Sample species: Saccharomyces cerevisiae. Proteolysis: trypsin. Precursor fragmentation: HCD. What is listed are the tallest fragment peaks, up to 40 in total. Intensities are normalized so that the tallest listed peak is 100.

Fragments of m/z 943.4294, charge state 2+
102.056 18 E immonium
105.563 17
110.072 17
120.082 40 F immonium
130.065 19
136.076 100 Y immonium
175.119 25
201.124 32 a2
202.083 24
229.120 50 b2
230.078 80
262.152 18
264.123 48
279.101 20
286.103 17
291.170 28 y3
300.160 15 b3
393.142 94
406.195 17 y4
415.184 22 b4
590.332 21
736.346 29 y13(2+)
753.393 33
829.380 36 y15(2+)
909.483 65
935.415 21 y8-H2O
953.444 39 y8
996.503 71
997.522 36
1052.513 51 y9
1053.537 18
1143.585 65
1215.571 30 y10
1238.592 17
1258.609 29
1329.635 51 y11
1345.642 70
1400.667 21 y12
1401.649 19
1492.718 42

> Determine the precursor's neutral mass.
Subtract 1.00728 from the m/z and multiply the result by 2: 1884.844 Da.

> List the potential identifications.
VEADAANYVFERDDGSK
Probability correct: 90%

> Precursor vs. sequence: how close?
Compared with the calculated m/z (943.4318), the error amounts to -2.5 ppm.

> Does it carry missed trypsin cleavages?
After R12; 1 in total.